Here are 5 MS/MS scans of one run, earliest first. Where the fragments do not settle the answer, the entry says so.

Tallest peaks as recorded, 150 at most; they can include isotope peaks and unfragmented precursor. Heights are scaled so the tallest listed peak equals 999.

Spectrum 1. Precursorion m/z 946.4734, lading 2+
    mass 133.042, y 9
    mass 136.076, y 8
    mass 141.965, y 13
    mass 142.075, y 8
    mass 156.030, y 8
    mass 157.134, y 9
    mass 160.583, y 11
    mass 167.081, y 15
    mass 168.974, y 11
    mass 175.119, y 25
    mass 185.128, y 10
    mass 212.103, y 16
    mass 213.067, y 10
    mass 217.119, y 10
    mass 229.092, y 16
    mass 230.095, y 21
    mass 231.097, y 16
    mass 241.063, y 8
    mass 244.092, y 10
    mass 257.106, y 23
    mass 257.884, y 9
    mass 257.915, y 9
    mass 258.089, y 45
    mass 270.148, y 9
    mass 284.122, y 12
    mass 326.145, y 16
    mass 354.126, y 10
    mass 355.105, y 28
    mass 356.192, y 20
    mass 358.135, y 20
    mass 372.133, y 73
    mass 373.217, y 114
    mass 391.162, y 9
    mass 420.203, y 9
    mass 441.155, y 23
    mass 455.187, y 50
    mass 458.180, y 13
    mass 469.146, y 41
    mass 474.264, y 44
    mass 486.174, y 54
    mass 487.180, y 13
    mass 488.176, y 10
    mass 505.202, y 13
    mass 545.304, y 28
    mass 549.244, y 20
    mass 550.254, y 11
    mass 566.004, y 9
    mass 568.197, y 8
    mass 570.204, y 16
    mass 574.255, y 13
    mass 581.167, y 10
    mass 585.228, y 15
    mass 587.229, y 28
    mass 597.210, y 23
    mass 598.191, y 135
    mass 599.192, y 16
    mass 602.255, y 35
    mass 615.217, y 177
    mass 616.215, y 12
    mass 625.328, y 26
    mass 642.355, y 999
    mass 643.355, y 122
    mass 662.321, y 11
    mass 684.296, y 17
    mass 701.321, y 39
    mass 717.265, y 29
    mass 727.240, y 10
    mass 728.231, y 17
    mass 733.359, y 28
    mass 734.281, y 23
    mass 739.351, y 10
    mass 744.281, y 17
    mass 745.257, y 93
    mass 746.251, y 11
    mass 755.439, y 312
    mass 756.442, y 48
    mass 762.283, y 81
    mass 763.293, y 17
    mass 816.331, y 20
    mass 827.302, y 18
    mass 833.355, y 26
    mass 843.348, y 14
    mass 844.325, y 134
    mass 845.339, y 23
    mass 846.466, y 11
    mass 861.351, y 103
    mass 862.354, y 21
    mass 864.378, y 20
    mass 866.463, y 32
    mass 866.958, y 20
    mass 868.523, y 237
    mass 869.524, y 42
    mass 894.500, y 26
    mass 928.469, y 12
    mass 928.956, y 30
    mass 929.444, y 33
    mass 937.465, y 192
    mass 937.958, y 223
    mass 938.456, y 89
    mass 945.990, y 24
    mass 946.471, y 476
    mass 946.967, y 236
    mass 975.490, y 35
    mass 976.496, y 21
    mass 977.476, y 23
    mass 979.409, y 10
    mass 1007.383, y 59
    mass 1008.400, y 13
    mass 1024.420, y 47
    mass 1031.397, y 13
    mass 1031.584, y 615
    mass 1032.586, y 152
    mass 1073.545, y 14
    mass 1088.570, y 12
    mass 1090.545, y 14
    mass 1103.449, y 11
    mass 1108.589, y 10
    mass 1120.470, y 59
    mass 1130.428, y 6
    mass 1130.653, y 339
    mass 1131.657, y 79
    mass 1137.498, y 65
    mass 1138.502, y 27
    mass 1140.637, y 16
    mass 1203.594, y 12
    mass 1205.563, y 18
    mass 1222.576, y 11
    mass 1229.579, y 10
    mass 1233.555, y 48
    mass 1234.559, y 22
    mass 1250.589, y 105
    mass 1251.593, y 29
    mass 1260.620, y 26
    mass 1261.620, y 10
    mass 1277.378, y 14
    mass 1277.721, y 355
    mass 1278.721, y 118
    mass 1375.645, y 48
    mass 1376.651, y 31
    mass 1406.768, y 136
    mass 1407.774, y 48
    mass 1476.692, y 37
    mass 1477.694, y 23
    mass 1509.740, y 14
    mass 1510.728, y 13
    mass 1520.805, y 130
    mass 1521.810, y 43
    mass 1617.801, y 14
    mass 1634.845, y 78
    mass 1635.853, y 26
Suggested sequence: ALTETN(deam)GDIELAIENMR selected as M+1
Match confidence: 80%
Next best: anything else [20%]
Peak assignments: a2+ = 157.13, y1+ = 175.12, b2+ = 185.13, y3+ = 420.20, y4+ = 549.24, y5+ = 662.32, y6+ = 733.36, y8+ = 975.49, y8+ iso1 = 976.50, y9+ = 1088.57, y10+ = 1203.59, b12+ = 1229.58, y11+ = 1260.62, y11+ iso1 = 1261.62, y12+ = 1375.65, y12+ iso1 = 1376.65, y13+ = 1476.69, y13+ iso1 = 1477.69

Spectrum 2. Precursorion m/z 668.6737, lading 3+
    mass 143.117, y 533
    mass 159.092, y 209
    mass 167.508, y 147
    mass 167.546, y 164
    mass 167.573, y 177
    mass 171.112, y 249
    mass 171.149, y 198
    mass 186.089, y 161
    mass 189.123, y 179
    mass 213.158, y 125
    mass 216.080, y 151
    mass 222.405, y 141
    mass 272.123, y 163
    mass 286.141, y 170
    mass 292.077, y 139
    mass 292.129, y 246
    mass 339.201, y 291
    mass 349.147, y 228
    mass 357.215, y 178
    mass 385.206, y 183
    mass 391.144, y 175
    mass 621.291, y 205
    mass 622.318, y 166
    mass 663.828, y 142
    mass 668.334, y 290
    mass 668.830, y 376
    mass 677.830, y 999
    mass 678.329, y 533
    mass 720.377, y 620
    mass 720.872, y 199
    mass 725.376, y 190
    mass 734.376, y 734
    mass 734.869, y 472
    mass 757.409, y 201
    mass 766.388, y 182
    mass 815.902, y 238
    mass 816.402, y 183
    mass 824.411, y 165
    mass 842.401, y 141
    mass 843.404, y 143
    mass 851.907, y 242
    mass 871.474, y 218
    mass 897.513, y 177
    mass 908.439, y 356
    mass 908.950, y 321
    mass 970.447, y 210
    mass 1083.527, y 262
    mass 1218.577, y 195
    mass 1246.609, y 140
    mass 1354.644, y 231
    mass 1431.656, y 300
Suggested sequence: IN(deam)GVGGVDEIRDQIYQGLG
Match confidence: 85%
Next best: anything else [15%]
Peak assignments: y2-H2O+ = 171.11, y2+ = 189.12, int N(deam)GV = 272.12, b3+ = 286.14, int YQG = 349.15, b4+ = 385.21, b13++ = 677.83, b13++ iso1 = 678.33, b14-H2O++ = 725.38, b14++ = 734.38, b15++ = 815.90, b15++ iso1 = 816.40, b9+ = 842.40, b9+ iso1 = 843.40, b17++ = 908.44, b13+ = 1354.64

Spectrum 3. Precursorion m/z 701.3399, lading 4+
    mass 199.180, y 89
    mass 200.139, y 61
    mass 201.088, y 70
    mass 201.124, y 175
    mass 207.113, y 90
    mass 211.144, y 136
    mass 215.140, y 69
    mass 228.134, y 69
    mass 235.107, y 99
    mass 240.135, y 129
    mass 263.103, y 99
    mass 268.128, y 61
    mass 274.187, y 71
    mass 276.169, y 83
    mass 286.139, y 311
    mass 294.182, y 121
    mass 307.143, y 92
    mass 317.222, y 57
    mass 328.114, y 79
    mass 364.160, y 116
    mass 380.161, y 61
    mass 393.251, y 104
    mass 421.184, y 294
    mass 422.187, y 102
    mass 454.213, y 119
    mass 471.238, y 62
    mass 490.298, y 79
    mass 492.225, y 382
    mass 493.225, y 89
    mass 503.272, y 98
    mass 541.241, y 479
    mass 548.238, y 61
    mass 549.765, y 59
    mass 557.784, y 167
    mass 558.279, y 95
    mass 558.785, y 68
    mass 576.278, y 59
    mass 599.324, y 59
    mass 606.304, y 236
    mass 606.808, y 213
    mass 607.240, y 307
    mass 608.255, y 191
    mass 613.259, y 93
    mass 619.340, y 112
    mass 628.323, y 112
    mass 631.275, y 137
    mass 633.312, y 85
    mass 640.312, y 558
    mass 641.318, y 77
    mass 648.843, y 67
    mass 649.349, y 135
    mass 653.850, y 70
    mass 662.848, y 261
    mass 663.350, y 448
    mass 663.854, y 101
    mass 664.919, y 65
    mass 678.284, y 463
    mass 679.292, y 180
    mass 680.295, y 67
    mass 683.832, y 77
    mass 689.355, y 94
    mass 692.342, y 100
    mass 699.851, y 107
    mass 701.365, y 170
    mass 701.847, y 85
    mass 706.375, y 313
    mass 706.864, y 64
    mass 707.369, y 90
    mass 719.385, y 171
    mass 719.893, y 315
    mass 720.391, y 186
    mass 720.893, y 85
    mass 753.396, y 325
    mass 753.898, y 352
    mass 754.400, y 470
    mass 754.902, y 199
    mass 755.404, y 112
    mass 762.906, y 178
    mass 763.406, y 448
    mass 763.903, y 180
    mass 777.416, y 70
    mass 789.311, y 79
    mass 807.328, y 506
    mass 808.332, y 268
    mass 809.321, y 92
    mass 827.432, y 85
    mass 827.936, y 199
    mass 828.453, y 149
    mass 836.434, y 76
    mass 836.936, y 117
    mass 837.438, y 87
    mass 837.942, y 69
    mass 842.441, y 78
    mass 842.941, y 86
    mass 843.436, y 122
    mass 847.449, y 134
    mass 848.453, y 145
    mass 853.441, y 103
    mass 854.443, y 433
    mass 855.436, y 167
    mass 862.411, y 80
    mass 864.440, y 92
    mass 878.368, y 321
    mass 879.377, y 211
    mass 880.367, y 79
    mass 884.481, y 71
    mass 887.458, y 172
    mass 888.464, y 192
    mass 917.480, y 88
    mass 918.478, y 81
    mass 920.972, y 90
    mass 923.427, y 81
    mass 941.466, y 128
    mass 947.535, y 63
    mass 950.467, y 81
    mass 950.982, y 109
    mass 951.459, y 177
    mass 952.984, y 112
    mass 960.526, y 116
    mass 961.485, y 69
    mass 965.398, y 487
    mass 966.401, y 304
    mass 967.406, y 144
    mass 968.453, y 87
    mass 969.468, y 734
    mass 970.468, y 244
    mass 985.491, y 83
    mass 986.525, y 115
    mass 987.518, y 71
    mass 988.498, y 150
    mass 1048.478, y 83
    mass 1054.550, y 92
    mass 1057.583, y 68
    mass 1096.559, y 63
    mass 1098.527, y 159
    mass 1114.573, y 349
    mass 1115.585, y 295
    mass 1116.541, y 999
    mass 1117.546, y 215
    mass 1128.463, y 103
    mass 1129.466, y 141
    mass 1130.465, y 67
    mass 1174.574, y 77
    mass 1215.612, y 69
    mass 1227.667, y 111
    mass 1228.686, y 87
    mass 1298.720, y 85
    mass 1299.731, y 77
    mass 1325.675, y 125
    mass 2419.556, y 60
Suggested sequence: LKVYHDQTEPLISFYSAEADAGGC(cam)K selected as M+3
Match confidence: 99%
Peak assignments: y2+ = 307.14, y3+ = 364.16, y4+ = 421.18, y4+ iso1 = 422.19, y5+ = 492.23, y5+ iso1 = 493.23, b9++ = 557.78, b10++ = 606.30, b10++ iso1 = 606.81, y6+ = 607.24, b11-H2O++ = 653.85, b11++ = 662.85, b11++ iso1 = 663.35, b11++ iso2 = 663.85, y7+ = 678.28, y7+ iso1 = 679.29, y7+ iso2 = 680.30, b12++ = 719.39, b13-H2O++ = 753.90, b13-NH3++ = 754.40, b13-NH3++ iso1 = 754.90, b13-NH3++ iso2 = 755.40, b13++ = 762.91, b13++ iso1 = 763.41, b13++ iso2 = 763.90, y8-H2O+ = 789.31, y8+ = 807.33, y8+ iso1 = 808.33, b14-H2O++ = 827.43, b14-NH3++ = 827.94, b14++ = 836.43, b14++ iso1 = 836.94, b14++ iso2 = 837.44, b14++ iso3 = 837.94, y9+ = 878.37, y9+ iso1 = 879.38, b16-NH3++ = 952.98, b16++ = 961.49, y10+ = 965.40, y10+ iso1 = 966.40, y10+ iso2 = 967.41, b8+ = 985.49, b17-NH3++ = 988.50, b9-H2O+ = 1096.56, b9+ = 1114.57, b9+ iso1 = 1115.59, y11+ = 1128.46, y11+ iso1 = 1129.47, y11+ iso2 = 1130.47

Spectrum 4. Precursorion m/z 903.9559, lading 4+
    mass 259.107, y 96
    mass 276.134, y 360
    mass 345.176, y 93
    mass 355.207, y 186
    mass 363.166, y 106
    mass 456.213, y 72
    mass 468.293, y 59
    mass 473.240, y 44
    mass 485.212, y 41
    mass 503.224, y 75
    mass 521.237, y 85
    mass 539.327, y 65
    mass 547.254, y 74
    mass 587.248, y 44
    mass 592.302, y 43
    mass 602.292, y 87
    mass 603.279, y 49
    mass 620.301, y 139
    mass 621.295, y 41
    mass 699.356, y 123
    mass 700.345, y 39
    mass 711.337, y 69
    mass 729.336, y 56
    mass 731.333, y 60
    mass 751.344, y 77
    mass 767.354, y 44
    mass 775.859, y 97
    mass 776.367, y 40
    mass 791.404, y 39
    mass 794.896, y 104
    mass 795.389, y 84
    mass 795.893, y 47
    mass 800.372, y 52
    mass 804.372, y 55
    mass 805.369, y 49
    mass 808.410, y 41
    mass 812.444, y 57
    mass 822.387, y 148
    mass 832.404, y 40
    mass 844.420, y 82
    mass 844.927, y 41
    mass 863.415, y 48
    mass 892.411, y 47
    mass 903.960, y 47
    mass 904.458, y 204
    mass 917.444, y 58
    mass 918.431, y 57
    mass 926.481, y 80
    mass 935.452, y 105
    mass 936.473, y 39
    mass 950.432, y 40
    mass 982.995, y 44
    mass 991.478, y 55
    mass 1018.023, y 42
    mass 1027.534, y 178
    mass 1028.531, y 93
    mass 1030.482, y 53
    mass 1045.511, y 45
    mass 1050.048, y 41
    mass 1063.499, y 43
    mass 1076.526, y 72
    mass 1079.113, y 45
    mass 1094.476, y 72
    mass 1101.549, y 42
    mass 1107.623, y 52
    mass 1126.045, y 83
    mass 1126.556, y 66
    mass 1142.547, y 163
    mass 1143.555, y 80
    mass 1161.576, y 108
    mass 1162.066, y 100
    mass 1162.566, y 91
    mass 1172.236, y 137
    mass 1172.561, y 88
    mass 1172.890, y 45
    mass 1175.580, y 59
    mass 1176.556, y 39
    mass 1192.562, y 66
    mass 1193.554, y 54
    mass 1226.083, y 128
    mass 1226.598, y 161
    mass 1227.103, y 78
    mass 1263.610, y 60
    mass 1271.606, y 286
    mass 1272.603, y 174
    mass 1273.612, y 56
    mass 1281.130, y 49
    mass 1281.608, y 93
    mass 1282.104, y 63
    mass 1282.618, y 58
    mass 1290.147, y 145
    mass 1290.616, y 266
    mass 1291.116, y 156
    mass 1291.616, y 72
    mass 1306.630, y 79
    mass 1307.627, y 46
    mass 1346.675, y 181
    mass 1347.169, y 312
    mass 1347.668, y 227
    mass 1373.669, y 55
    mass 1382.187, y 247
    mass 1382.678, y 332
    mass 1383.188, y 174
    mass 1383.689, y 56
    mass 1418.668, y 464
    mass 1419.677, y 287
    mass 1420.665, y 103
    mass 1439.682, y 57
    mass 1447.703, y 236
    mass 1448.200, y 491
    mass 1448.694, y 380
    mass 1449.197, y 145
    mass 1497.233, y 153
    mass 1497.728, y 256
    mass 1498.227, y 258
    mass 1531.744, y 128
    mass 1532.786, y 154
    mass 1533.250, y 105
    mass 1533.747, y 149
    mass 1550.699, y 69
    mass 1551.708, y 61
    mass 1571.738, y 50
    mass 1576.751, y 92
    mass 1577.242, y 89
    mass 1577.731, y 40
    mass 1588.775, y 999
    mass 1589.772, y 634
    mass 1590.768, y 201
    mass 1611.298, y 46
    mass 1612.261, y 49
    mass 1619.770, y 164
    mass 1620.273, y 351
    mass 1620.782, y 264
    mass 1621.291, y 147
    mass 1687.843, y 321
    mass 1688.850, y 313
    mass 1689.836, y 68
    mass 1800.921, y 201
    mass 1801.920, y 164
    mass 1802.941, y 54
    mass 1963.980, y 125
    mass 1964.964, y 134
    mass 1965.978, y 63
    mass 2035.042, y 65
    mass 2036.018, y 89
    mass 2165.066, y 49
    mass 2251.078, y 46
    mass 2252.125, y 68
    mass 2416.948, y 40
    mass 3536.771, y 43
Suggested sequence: FQSSAVMALQEASEAYLVGLFEDTNLCAIHAKR
Match confidence: 90%
Peak assignments: b2-NH3+ = 259.11, b2+ = 276.13, int SSAV = 345.18, b3+ = 363.17, b5-H2O+ = 503.22, b5+ = 521.24, b6-H2O+ = 602.29, b6-NH3+ = 603.28, b6+ = 620.30, b7+ = 751.34, b8-H2O+ = 804.37, b8-H2O+ iso1 = 805.37, b8+ = 822.39, y15++ = 844.42, y15++ iso1 = 844.93, b9-H2O+ = 917.44, b9-NH3+ = 918.43, b9+ = 935.45, b10-H2O+ = 1045.51, b10+ = 1063.50, y21++ = 1175.58, b11+ = 1192.56, b12+ = 1263.61, y27++ = 1497.23, y27++ iso1 = 1497.73, y27++ iso2 = 1498.23, b15+ = 1550.70, b15+ iso1 = 1551.71, b30-H2O++ = 1611.30, y15+ = 1687.84, y15+ iso1 = 1688.85

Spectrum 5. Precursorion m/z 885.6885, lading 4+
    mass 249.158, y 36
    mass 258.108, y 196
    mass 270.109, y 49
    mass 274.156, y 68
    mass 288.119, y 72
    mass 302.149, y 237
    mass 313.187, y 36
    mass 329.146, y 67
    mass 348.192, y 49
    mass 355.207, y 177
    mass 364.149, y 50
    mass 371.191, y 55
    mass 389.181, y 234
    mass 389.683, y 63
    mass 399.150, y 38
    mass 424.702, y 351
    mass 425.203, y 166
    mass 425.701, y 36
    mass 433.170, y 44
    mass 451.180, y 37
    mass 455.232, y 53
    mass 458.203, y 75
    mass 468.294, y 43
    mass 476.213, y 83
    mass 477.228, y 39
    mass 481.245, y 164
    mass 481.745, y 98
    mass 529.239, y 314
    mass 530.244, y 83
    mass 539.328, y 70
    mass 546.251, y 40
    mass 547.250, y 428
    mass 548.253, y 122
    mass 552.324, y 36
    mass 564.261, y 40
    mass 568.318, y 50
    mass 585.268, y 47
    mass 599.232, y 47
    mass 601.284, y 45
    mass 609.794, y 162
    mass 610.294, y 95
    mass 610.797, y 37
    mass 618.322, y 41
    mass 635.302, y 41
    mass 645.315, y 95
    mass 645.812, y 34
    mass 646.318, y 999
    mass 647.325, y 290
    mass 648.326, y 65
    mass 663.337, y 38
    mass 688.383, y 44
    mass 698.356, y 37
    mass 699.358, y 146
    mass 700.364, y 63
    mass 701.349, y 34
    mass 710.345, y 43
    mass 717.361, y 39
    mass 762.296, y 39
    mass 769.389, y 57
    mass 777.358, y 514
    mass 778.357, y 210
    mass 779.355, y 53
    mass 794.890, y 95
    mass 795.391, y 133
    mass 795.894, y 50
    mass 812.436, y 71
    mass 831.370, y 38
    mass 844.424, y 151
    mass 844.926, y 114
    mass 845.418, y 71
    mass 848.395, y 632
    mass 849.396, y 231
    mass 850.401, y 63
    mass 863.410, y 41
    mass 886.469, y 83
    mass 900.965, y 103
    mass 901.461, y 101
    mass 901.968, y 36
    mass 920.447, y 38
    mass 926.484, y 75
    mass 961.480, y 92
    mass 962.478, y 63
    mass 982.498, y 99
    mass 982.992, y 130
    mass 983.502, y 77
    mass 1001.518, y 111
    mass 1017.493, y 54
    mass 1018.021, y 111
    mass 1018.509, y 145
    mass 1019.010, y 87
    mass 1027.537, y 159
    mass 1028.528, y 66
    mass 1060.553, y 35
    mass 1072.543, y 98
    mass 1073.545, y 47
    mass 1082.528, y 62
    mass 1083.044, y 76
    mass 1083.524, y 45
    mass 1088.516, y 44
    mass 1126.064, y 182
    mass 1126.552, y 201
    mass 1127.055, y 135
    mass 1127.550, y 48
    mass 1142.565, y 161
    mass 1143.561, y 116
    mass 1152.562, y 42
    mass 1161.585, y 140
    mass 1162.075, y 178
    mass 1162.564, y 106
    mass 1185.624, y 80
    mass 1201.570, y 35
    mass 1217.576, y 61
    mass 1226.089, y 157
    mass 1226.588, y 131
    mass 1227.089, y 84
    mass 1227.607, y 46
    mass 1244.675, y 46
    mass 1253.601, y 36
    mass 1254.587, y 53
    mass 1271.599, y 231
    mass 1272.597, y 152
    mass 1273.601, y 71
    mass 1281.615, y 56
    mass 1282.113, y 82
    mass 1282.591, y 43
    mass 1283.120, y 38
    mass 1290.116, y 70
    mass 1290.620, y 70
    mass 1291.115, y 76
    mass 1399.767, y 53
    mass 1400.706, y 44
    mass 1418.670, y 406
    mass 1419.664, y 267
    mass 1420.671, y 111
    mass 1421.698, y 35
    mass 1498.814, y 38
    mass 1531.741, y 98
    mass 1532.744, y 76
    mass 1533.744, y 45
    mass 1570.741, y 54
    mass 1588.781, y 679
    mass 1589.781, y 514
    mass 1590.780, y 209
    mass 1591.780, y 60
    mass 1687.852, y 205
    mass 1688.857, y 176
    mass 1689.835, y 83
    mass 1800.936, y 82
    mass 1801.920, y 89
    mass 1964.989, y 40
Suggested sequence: (+26)-FQSSAVMALQEASEAYLVGLFEDTNLC(cam)AIHAK
Match confidence: 90%
Peak assignments: int QE = 258.11, int EAS-H2O = 270.11, a2+ = 274.16, int EAS = 288.12, b2+ = 302.15, int ALQ = 313.19, int QEA = 329.15, int AYL = 348.19, y3+ = 355.21, int EAY = 364.15, int LQE = 371.19, b3+ = 389.18, int SEAY = 451.18, y8-NH3++ = 455.23, b4-H2O+ = 458.20, y4+ = 468.29, b4+ = 476.21, b5-H2O+ = 529.24, b5-H2O+ iso1 = 530.24, y5+ = 539.33, b5+ = 547.25, b5+ iso1 = 548.25, a6+ = 618.32, b6+ = 646.32, b6+ iso1 = 647.33, b6+ iso2 = 648.33, y6+ = 699.36, y6+ iso1 = 700.36, b7+ = 777.36, b7+ iso1 = 778.36, b7+ iso2 = 779.36, y14++ = 794.89, y14++ iso1 = 795.39, y14++ iso2 = 795.89, y7+ = 812.44, b8-NH3+ = 831.37, y15++ = 844.42, y15++ iso1 = 844.93, b8+ = 848.40, b8+ iso1 = 849.40, b8+ iso2 = 850.40, y16++ = 900.97, y16++ iso1 = 901.46, y16++ iso2 = 901.97, y8+ = 926.48, b9+ = 961.48, b9+ iso1 = 962.48, y17++ = 982.50, y17++ iso1 = 982.99, y17++ iso2 = 983.50, y18++ = 1018.02, y9+ = 1027.54, y19++ = 1082.53, y20++ = 1126.06, y10+ = 1142.57, y10+ iso1 = 1143.56, y21-H2O++ = 1152.56, y21++ = 1161.59, y22-NH3++ = 1217.58, y22++ = 1226.09, y22++ iso1 = 1226.59, y22++ iso2 = 1227.09, y11-H2O+ = 1253.60, y11-NH3+ = 1254.59, y11+ = 1271.60, y11+ iso1 = 1272.60, y11+ iso2 = 1273.60, y23-NH3++ = 1281.62, y23-NH3++ iso1 = 1282.11, y23++ = 1290.12, y23++ iso1 = 1290.62, y23++ iso2 = 1291.12, y12+ = 1418.67, y12+ iso1 = 1419.66, y12+ iso2 = 1420.67, y13+ = 1531.74, y13+ iso1 = 1532.74, y13+ iso2 = 1533.74, y14+ = 1588.78, y14+ iso1 = 1589.78, y14+ iso2 = 1590.78, y14+ iso3 = 1591.78, y15+ = 1687.85, y15+ iso1 = 1688.86, y16+ = 1800.94

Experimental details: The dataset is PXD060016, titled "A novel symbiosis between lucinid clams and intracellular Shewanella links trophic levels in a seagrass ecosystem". Sample conditions: organism: Loripes orbiculatus with symbionts (Candidatus Thiodiazotropha taylori, Shewanella sp.); material: gill tissue; setting: intertidal seagrass sediment. Digestion enzyme: trypsin. Which instrument and fragmentation? Q Exactive HF and HCD.